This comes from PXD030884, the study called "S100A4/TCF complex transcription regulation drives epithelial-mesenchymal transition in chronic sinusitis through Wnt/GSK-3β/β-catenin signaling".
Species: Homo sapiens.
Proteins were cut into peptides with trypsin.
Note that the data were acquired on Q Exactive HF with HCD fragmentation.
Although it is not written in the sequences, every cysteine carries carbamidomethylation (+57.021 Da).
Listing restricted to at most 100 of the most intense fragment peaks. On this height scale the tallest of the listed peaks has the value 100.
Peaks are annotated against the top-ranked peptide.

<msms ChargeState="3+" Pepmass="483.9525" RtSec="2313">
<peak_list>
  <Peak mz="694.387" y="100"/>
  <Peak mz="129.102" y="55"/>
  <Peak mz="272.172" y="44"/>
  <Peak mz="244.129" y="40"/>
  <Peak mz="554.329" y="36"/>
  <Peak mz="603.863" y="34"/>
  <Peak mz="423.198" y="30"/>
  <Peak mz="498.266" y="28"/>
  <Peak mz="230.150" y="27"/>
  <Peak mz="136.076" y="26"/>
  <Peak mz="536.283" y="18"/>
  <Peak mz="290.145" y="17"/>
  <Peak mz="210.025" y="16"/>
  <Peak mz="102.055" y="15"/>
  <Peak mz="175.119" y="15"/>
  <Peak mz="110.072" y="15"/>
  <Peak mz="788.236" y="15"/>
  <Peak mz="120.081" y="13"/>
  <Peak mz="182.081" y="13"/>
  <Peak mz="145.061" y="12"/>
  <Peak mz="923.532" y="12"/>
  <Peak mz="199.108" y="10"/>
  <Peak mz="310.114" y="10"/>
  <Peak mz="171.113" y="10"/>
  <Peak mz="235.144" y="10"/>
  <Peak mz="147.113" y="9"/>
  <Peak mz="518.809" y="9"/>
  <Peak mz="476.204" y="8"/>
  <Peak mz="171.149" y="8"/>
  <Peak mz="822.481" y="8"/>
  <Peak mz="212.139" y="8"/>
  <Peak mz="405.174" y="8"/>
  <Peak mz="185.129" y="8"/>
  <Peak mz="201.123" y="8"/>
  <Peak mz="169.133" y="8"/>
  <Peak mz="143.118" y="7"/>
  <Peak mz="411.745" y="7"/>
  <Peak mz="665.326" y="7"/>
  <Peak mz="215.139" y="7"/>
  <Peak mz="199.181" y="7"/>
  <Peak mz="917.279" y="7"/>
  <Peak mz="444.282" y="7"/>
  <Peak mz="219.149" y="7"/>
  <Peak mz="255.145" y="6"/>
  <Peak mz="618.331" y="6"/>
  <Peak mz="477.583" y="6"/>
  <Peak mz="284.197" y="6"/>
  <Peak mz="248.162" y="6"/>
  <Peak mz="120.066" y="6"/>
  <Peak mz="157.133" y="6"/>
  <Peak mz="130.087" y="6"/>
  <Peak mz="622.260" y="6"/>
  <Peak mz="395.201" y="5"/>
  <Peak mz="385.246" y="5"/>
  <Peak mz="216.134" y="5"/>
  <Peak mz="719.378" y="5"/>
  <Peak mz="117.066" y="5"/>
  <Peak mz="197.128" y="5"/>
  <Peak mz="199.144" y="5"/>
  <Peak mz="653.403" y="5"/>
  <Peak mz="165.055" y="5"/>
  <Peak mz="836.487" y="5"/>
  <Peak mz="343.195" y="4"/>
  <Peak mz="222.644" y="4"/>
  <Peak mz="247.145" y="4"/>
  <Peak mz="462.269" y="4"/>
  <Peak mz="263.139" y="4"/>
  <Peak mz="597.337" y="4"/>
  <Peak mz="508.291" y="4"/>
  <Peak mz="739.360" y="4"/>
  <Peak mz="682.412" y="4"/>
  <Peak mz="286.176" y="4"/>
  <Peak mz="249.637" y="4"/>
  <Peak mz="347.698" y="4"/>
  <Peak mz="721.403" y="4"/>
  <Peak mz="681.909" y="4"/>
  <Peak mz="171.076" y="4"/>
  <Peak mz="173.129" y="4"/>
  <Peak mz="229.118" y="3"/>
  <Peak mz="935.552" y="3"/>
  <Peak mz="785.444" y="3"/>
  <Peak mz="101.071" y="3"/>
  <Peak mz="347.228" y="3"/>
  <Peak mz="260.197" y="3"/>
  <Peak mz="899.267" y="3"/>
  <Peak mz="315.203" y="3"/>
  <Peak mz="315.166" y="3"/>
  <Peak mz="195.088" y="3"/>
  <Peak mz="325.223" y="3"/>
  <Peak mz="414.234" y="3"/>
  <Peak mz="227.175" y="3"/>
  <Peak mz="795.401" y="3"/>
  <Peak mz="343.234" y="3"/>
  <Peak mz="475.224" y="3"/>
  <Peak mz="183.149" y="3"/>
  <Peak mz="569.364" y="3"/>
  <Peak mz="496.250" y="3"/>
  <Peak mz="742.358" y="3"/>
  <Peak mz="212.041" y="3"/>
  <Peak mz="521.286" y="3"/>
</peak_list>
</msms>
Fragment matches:
y1 +R	175.119
y2 +P	272.172
y4 +PE	498.266
y4(2+)	249.637
y5 +V	597.337
y6 +P	694.387
y6(2+)	347.698
y7 +K	822.481
y7(2+)	411.745
y8 +T	923.532
y8(2+)	462.269
y9(2+) +L	518.809
y10(2+) +A	554.329
y11(2+) +V	603.863
y12(2+) +V	653.403
y13(2+) +G	681.909
b2 +SG	145.061
b3 +V	244.129
b4 +V	343.195
b5 +A	414.234
y2-NH3	255.145
b9-NH3	836.487
b10-NH3	935.552
a2	117.066
a3	216.134
a4	315.203
internal VA-CO	143.118
internal AL-CO	157.133
internal PV-CO	169.133
internal VA	171.113
internal VV-CO	171.149
internal AL	185.129
internal PV	197.128
internal VV	199.144
internal TK-H2O	212.139
internal LT	215.139
internal TK	230.150
internal VAL	284.197
internal ALT	286.176
internal KPV	325.223
internal LTK	343.234
internal VALT	385.246
imm. E	102.055
y13(2+) M+1	682.412
Rank 1: SGVVALTKPVPEPR (secure, 99%)
Formula: C65H112N18O19
Intensity explained: 55%
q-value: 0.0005
Protein match: Isoform C of Fibulin-1 (FBLN1, P23142-4)
Neutral mass: 1448.836 Da
Termini: one end was not made by the enzyme
Order not shown by the fragments: P11-E12